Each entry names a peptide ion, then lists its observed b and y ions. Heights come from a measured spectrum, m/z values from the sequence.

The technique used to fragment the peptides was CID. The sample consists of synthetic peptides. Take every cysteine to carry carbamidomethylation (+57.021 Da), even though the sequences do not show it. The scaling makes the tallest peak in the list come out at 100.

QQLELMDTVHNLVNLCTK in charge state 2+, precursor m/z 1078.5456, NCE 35
• 408.1911 → 24 y3
• 521.2752 → 24 y4
• 549.7899 → 10 y9++
• 599.3240 → 10 y10++
• 612.3351 → 14 b5
• 635.3181 → 76 y5
• 649.8479 → 14 y11++
• 711.8559 → 10 b12++
• 734.3865 → 38 y6
• 743.3756 → 19 b6
• 772.8816 → 14 y13++
• 818.4116 → 19 b14++
• 829.4236 → 38 y14++
• 847.4706 → 67 y7
• 858.4026 → 29 b7
• 874.9536 → 24 b15++
• 893.9449 → 24 y15++
• 950.4870 → 48 y16++
• 954.9689 → 10 b16++
• 959.4503 → 24 b8
• 961.5135 → 100 y8
• 1005.4928 → 52 b17++
• 1014.5163 → 95 y17++
• 1058.5187 → 10 b9
• 1098.5724 → 100 y9
• 1195.5776 → 29 b10
• 1197.6409 → 38 y10
• 1298.6885 → 71 y11
• 1309.6205 → 19 b11
• 1413.7155 → 57 y12
• 1422.7046 → 14 b12
• 1521.7729 → 33 b13
• 1544.7560 → 38 y13
• 1657.8400 → 14 y14
• 1748.9000 → 29 b15
• 1786.8826 → 5 y15

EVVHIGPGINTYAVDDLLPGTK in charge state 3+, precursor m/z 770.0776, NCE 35
• 248.1605 → 1 y2
• 305.1819 → 1 y3
• 402.2347 → 60 y4
• 479.2662 → 1 y9++
• 508.7798 → 2 b10++
• 514.7848 → 1 y10++
• 515.3188 → 16 y5
• 559.3036 → 6 b11++
• 578.3297 → 2 b5
• 596.3164 → 3 y11++
• 628.4028 → 6 y6
• 635.3511 → 3 b6
• 640.8353 → 16 b12++
• 646.8403 → 2 y12++
• 676.3539 → 31 b13++
• 703.8618 → 3 y13++
• 725.8881 → 23 b14++
• 743.4298 → 11 y7
• 783.4016 → 2 b15++
• 840.9150 → 5 b16++
• 858.4567 → 32 y8
• 865.9516 → 2 y17++
• 897.4570 → 31 b17++
• 902.5094 → 5 b9
• 922.4937 → 1 y18++
• 953.9991 → 100 b18++
• 957.5251 → 25 y9
• 991.0231 → 1 y19++
• 1002.5255 → 4 b19++
• 1016.5524 → 3 b10
• 1028.5623 → 25 y10
• 1031.0363 → 2 b20++
• 1081.5601 → 5 b21++
• 1117.6000 → 2 b11
• 1191.6256 → 5 y11
• 1280.6633 → 2 b12

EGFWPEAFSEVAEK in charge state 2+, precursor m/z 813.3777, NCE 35
• 334.1397 → 9 b3
• 347.1925 → 2 y3
• 446.2609 → 2 y4
• 520.2191 → 12 b4
• 553.7719 → 10 y10++
• 575.3035 → 1 y5
• 617.2719 → 1 b5
• 646.8115 → 19 y11++
• 662.3356 → 7 y6
• 720.3457 → 2 y12++
• 746.3144 → 1 b6
• 880.4411 → 5 y8
• 964.4199 → 2 b8
• 1009.4836 → 4 y9
• 1106.5364 → 100 y10
• 1279.5630 → 2 b11
• 1292.6157 → 7 y11
• 1479.6427 → 1 b13

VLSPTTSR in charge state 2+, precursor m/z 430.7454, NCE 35
• 213.1598 → 34 b2
• 281.1532 → 3 y5++
• 300.1918 → 20 b3
• 324.6692 → 22 y6++
• 561.2991 → 29 y5
• 648.3311 → 100 y6
• 761.4152 → 1 y7

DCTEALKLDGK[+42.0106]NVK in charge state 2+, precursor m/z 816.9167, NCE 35
• 246.1812 → 1 y2
• 276.0649 → 3 b2
• 360.2242 → 13 y3
• 377.1125 → 3 b3
• 466.2313 → 2 b8++
• 472.2822 → 2 y8++
• 506.1552 → 7 b4
• 528.8242 → 4 y9++
• 530.3297 → 7 y4
• 552.2555 → 3 b10++
• 564.3428 → 11 y10++
• 577.1923 → 18 b5
• 587.3511 → 100 y5
• 628.8641 → 9 y11++
• 637.3083 → 3 b11++
• 679.3879 → 22 y12++
• 690.2763 → 28 b6
• 694.3297 → 15 b12++
• 702.3781 → 57 y6
• 743.8640 → 11 b13++
• 759.4033 → 86 y13++
• 931.4553 → 28 b8
• 943.5571 → 83 y8
• 1046.4823 → 68 b9
• 1056.6411 → 43 y9
• 1103.5038 → 2 b10
• 1127.6783 → 37 y10
• 1256.7208 → 12 y11
• 1273.6093 → 9 b11
• 1357.7686 → 8 y12
• 1387.6522 → 7 b12
• 1486.7206 → 12 b13

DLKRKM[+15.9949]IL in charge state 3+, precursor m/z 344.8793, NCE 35
• 132.1019 → 14 y1
• 229.1183 → 5 b2
• 402.7598 → 100 y6++
• 451.2680 → 89 b7++
• 459.3019 → 11 y7++

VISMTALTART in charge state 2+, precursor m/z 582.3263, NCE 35
• 213.1598 → 7 b2
• 276.1666 → 5 y2
• 300.1918 → 2 b3
• 347.2037 → 9 y3
• 431.2323 → 1 b4
• 448.2514 → 16 y4
• 476.2500 → 1 y9++
• 522.7972 → 100 b10++
• 532.2800 → 5 b5
• 561.3355 → 14 y5
• 603.3171 → 5 b6
• 632.3726 → 10 y6
• 716.4011 → 7 b7
• 733.4203 → 11 y7
• 817.4488 → 4 b8
• 864.4608 → 3 y8
• 888.4859 → 2 b9
• 951.4928 → 32 y9
• 1044.5870 → 4 b10

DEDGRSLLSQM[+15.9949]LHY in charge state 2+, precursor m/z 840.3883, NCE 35
• 319.1401 → 19 y2
• 432.2242 → 4 y3
• 573.2263 → 4 b5
• 579.2595 → 11 y4
• 624.7799 → 11 b11++
• 660.8401 → 56 y11++
• 707.3181 → 4 y5
• 718.3536 → 63 y12++
• 749.8514 → 100 b13++
• 773.3424 → 26 b7
• 782.8749 → 37 y13++
• 794.3502 → 30 y6
• 886.4265 → 41 b8
• 907.4342 → 7 y7
• 973.4585 → 11 b9
• 1101.5171 → 19 b10
• 1107.5503 → 7 y9
• 1248.5525 → 15 b11
• 1361.6366 → 48 b12

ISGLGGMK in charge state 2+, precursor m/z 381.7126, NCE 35
• 147.1128 → 1 y1
• 201.1234 → 37 b2
• 258.1448 → 2 b3
• 325.1705 → 4 y7++
• 335.1747 → 2 y3
• 371.2289 → 4 b4
• 392.1962 → 10 y4
• 505.2803 → 3 y5
• 562.3018 → 100 y6
• 616.3123 → 2 b7
• 649.3338 → 75 y7

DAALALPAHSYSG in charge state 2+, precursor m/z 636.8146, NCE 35
• 187.0713 → 3 b2
• 258.1085 → 16 b3
• 326.1347 → 2 y3
• 359.6614 → 1 y7++
• 371.1925 → 16 b4
• 413.1667 → 3 y4
• 416.2034 → 1 y8++
• 430.7349 → 1 b9++
• 442.2296 → 34 b5
• 451.7220 → 2 y9++
• 474.2509 → 1 b10++
• 508.2640 → 9 y10++
• 543.7825 → 14 y11++
• 550.2256 → 7 y5
• 555.3137 → 92 b6
• 579.3011 → 5 y12++
• 599.2986 → 85 b12++
• 621.2627 → 5 y6
• 718.3155 → 100 y7
• 723.4036 → 2 b8
• 831.3995 → 49 y8
• 860.4625 → 4 b9
• 902.4366 → 48 y9
• 947.4945 → 2 b10
• 1015.5208 → 9 y10
• 1086.5579 → 1 y11
• 1110.5579 → 36 b11